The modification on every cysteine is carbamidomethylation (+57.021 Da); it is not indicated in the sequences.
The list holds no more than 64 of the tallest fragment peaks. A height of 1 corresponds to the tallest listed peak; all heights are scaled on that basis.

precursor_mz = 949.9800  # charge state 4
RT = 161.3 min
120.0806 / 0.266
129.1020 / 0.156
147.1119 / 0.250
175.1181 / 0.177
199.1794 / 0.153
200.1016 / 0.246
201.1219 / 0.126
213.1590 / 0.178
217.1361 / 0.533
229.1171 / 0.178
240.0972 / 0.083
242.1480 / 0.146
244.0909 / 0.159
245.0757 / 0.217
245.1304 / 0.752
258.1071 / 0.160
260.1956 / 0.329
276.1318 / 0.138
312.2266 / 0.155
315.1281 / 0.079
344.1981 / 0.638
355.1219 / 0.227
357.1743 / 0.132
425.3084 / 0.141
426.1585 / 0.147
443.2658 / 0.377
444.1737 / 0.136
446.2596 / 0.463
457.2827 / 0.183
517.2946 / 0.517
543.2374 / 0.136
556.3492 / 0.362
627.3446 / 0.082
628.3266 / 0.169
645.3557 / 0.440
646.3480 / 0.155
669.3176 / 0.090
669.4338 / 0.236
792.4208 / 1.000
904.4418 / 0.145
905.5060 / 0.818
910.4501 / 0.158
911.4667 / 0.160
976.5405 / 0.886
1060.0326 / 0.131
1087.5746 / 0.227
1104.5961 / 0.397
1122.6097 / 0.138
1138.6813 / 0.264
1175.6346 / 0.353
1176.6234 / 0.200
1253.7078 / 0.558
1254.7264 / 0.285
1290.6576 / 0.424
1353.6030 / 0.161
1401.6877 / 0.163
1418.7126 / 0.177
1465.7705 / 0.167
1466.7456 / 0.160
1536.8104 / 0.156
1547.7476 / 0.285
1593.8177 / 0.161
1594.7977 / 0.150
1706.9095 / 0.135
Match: MLVVLLQANRDPDAGIDEAQVEQDAQALFQAGELK at M+1
Match confidence: high
Also possible: MLVVLLQANRDPDAGIDEAQ[+0.9840]VEQDAQALFQAGELK, very low
Molecular formula: C164H267N45O56S
Calculated monoisotopic mass: 3794.9149 Da
Share of listed intensity explained: 83%
Organism: Homo sapiens
Neutral mass: 3795.891 Da (M+1 peak)
Residues whose order the peaks leave open: M1-L2, Q7-R10, P12-D13, E18-V21, G32-E33
Identified fragments (best match): 792.4208 (y7) | 976.5405 (y9) | 905.5060 (y8) | 245.1304 (b2) | 344.1981 (b3) | 1253.7078 (b11) | 217.1361 (a2) | 517.2946 (y5) | 446.2596 (y4) | 645.3557 (y6) | 1290.6576 (y12) | 1104.5961 (y10) | 443.2658 (b4) | 556.3492 (b5) | 1175.6346 (y11) | 260.1956 (y2) | 1547.7476 (y14) | 120.0806 (Imm-F) | 1138.6813 (b10) | 147.1119 (y1) | 200.1016 (int(QA)) | 669.4338 (b6) | 1087.5746 (y10-NH3) | 245.0757 (int(DE)) | 229.1171 (int(ID)) | 213.1590 (int(LV)) | 1418.7126 (y13) | 628.3266 (y6-NH3) | 1465.7705 (b13) | 1401.6877 (y13-NH3) | 1593.8177 (b15) | 911.4667 (b17 2+) | 258.1071 (int(EQ)) | 244.0909 (int(QD)) | 129.1020 (y1-H2O) | 1536.8104 (b14) | 312.2266 (int(LVV)) | 242.1480 (int(LQ)) | 425.3084 (int(LVVL)) | 276.1318 (int(FQ)) | 1706.9095 (b16) | 357.1743 (int(QVE)) | 201.1219 (int(ID-CO)) | 240.0972 (int(EQ-H2O)) | 627.3446 (b11 2+) | 315.1281 (int(QDA))

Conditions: Biological source: Homo sapiens. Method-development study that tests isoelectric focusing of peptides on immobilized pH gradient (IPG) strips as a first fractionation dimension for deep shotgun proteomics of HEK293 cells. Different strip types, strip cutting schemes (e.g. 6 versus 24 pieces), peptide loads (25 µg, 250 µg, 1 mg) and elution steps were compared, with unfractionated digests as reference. Experimental condition: run type: fraction series; strain: HEK293; material: cells; dose: 1 mg peptide; fraction: 01. The proteins were cleaved with trypsin. Method used for fragmentation: HCD.